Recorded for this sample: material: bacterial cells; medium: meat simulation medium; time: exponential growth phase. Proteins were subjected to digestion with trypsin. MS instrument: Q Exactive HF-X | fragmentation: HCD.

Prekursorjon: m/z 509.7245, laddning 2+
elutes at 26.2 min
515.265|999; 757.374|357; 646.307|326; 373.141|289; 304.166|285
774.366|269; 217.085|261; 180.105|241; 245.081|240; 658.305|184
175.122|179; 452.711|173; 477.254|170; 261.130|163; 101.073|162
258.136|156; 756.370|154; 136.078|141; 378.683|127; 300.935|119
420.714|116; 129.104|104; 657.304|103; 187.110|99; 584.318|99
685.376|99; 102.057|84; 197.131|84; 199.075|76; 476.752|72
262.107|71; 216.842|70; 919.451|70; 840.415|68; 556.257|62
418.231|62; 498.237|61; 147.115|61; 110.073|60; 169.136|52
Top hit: N[+0.9840]EQMPNER
Probability correct: 98%
Could also be: none
Mods: deamidation on N1; Elemental formula: C39H63N13O17S; Precursor error: +15.6 ppm; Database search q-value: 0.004; Protein match: Transcription termination/antitermination protein NusA (nusA, A0A1D2LU93); Location: 164-171; Taxon: Brochothrix thermosphacta
Interpreted peaks: 101.073 [immonium Q] | 102.057 [immonium E] | 175.122 [y1] | 217.085 [a2] | 245.081 [b2] | 258.136 [y4++] | 304.166 [y2] | 373.141 [b3] | 378.683 [y6-H2O++] | 498.237 [y4-NH3] | 515.265 [y4] | 646.307 [y5] | 774.366 [y6]